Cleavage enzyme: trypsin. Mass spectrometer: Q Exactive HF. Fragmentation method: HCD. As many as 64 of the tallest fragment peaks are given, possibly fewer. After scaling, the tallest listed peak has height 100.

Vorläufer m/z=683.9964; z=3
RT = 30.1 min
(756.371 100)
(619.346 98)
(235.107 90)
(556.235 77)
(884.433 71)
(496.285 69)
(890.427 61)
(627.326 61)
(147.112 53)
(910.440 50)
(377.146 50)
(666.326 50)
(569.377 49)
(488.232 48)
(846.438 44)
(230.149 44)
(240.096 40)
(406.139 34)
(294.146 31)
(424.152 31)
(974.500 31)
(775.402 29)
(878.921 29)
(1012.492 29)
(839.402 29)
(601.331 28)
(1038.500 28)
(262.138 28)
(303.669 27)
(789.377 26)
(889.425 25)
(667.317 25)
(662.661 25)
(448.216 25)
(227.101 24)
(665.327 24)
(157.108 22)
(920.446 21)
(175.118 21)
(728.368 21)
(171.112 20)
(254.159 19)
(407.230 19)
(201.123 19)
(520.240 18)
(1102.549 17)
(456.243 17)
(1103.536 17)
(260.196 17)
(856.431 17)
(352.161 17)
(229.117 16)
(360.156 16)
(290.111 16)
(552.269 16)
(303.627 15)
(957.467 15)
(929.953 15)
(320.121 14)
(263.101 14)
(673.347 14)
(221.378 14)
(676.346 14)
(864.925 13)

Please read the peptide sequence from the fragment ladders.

The precursor appears at m/z 683.9964 with charge 3+; its neutral mass is 2048.967 Da.

y ions in order from the C-terminus, measured from water plus a proton (19.018):
y1 147.112: +128.094 = K
y2 294.146: +147.034 = M(+15.99)
y4 520.240: +226.094 = a gap consistent with E + P
y5 676.346: +156.106 = R
y6 839.402: +163.056 = Y
y7 910.440: +71.038 = A
y8 1038.500: +128.060 = Q
MH+ - last y ion: 1011.47 = a gap of unknown composition

b ladder, read from the N-terminal end, beginning with a proton (1.007):
b2 254.159: +253.152 = a gap consistent with P + R
b4 496.285: +242.126 = a gap consistent with E + L/I, or K + N
b5 627.326: +131.041 = M
b6 756.371: +129.045 = E
b7 884.433: +128.062 = Q
b8 1012.492: +128.059 = Q

From these steps alone: {253.152}{242.126}MEQQQAYR{226.094}M[Oxidation]K.

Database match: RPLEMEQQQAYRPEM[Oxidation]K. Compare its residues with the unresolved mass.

253.152 = RP (calculated 253.154)
242.126 = LE (calculated 242.127)
226.094 = PE (calculated 226.095)
The peptide's calculated mass is 2048.977 Da.

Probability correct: 0.99
Fragment ions: [(147.112, "y1"), (294.146, "y2"), (520.240, "y4"), (676.346, "y5"), (839.402, "y6"), (910.440, "y7"), (1038.500, "y8"), (254.159, "b2"), (496.285, "b4"), (627.326, "b5"), (756.371, "b6"), (884.433, "b7"), (1012.492, "b8"), (878.921, "b14^2+"), (230.149, "y2-64"), (456.243, "y4-64"), (775.402, "y6-64"), (846.438, "y7-64"), (974.500, "y8-64"), (175.118, "b3-18^2+"), (728.368, "a6"), (856.431, "a7"), (662.661, "p-64^3+")]